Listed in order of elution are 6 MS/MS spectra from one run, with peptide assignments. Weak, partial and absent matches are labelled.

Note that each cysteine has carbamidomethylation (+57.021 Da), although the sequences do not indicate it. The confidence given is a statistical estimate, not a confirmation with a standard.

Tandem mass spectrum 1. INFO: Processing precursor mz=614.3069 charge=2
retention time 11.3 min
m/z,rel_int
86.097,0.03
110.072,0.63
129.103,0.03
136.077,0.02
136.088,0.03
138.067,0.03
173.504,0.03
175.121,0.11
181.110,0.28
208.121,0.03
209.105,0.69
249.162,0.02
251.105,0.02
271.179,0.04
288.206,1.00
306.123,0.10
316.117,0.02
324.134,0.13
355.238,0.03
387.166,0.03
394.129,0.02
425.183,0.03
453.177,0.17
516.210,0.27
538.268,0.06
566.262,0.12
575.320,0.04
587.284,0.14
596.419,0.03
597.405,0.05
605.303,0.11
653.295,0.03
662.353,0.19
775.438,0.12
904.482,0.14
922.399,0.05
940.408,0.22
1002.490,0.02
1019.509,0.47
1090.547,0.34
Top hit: HADEISTADLR
Chance of being right: 99%
Backbone bonds with an ion: 8 of 10
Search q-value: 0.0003
Stretches of unproven order: T7-D9
Explained peaks: L/I immonium = 86.097, H immonium = 110.072, y1 = 175.121, a2 = 181.110, b2 = 209.105, y2-NH3 = 271.179, y2 = 288.206, b3-H2O = 306.123, int ADE = 316.117, b3 = 324.134, a4 = 425.183, b4 = 453.177, a5 = 538.268, b5 = 566.262, y5 = 575.320, precursor-H2O^2+ = 605.303, b6 = 653.295, y6 = 662.353, y7 = 775.438, y8 = 904.482, b9-H2O = 922.399, b9 = 940.408, y9-NH3 = 1002.490, y9 = 1019.509, y10 = 1090.547

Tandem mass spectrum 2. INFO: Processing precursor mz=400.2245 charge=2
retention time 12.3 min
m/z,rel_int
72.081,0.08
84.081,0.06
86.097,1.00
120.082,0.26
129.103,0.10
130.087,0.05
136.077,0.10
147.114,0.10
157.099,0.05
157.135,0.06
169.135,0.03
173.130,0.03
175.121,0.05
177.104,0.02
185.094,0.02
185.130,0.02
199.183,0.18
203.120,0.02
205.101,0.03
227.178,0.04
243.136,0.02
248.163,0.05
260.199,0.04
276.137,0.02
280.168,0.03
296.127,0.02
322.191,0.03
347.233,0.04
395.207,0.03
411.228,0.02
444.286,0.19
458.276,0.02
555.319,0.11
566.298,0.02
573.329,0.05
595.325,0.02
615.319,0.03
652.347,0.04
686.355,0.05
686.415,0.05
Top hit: IAGFYTK
Chance of being right: 70%
Explained peaks: K-NH3 immonium = 84.081, L/I immonium = 86.097, F immonium = 120.082, y1-H2O = 129.103, y1-NH3 = 130.087, Y immonium = 136.077, y1 = 147.114, a2 = 157.135, int GF-CO = 177.104, b2 = 185.130, int GF = 205.101, y2 = 248.163, int AGF = 276.137, y3 = 411.228, y5 = 615.319, y6 = 686.355

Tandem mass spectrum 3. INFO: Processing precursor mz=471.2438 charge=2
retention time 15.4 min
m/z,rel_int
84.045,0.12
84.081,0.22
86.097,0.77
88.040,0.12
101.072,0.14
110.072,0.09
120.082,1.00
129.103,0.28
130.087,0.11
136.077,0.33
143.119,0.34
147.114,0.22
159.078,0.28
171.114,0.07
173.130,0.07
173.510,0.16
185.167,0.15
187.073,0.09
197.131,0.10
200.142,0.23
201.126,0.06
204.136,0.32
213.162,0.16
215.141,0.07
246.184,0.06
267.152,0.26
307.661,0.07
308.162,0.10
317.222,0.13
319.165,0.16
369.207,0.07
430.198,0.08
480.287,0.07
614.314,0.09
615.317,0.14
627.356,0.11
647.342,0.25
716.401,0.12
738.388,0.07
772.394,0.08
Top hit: FFSIQN[Deamidated]GK
Chance of being right: 98%
Backbone bonds with an ion: 4 of 7
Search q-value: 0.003
Stretches of unproven order: S3-Q5
Explained peaks: Q-NH3 immonium = 84.045, K-NH3 immonium = 84.081, L/I immonium = 86.097, Q immonium = 101.072, F immonium = 120.082, y1-H2O = 129.103, y1-NH3 = 130.087, y1 = 147.114, int SI-CO = 173.130, int SI = 201.126, y2 = 204.136, a2 = 267.152, y3 = 319.165, y4-NH3 = 430.198, y6 = 647.342

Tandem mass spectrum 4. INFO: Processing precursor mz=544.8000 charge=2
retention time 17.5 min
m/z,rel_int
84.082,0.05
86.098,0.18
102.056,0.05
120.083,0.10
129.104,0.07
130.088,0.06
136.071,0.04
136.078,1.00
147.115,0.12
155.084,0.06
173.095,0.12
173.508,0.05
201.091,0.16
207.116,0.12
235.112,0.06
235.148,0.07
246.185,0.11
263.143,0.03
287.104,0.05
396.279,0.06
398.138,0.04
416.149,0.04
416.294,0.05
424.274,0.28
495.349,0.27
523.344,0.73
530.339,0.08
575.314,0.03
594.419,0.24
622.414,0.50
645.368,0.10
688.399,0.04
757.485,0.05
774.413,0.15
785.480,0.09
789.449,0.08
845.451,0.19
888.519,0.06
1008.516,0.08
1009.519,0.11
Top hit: AEVTIEDALK
Chance of being right: 90%
Backbone bonds with an ion: 5 of 9
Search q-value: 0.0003
Stretches of unproven order: A1-E2, E6-L9
Explained peaks: K-NH3 immonium = 84.082, L/I immonium = 86.098, E immonium = 102.056, y1-H2O = 129.104, y1-NH3 = 130.088, y1 = 147.115, a2 = 173.095, b2 = 201.091, y5 = 575.314, y6 = 688.399, y7 = 789.449, y8 = 888.519

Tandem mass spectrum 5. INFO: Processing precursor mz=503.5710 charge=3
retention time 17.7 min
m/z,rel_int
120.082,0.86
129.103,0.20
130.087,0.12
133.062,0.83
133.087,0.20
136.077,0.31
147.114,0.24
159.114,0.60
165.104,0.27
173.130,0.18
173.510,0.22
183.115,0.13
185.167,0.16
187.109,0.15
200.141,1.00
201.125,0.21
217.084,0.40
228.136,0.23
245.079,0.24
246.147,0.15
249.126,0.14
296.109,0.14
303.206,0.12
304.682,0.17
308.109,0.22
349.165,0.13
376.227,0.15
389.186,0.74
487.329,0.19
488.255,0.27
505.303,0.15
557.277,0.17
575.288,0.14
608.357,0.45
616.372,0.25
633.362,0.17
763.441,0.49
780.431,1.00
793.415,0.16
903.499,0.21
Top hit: FCYSDLDPNHIK
Chance of being right: 50%
Explained peaks: F immonium = 120.082, y1-H2O = 129.103, y1-NH3 = 130.087, Y immonium = 136.077, y1 = 147.114, y5^2+ = 304.682, b2 = 308.109, y5 = 608.357

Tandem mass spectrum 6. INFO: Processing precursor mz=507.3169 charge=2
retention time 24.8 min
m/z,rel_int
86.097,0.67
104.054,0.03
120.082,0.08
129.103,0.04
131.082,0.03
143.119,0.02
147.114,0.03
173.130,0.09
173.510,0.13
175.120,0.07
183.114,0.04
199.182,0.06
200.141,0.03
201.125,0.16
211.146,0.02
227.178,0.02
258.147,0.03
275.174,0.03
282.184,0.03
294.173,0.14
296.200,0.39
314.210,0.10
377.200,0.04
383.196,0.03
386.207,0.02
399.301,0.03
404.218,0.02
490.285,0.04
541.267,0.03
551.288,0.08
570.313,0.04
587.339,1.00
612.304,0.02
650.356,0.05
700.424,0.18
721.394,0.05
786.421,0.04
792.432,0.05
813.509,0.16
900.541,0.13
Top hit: LSLLPLAMR
Chance of being right: 99%
Backbone bonds with an ion: 7 of 8
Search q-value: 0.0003
Stretches of unproven order: A7-M8
Explained peaks: L/I immonium = 86.097, M immonium = 104.054, a2 = 173.130, y1 = 175.120, b2-H2O = 183.114, int LL-CO = 199.182, b2 = 201.125, int LP = 211.146, int LL = 227.178, int PLA = 282.184, y5^2+ = 294.173, b3-H2O = 296.200, b3 = 314.210, y3 = 377.200, y4 = 490.285, y5-NH3 = 570.313, y5 = 587.339, y6 = 700.424, y7 = 813.509, y8 = 900.541

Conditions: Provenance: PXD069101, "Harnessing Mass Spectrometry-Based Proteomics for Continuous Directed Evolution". Species of origin: Saccharomyces cerevisiae. Yeast OrthoRep populations carrying the Arabidopsis methionine synthases AtMS1 or AtMS2 were continuously evolved under rising selenomethionine in methionine-free medium. Label-free untargeted proteomics compared evolved with unevolved (starter) populations of each enzyme to assess target enzyme abundance and host methionine metabolic adaptation. Sample details: method: nano C18 LC, Orbitrap Fusion DDA, label-free. Peptides were produced with trypsin as the protease. Dissociation method: HCD.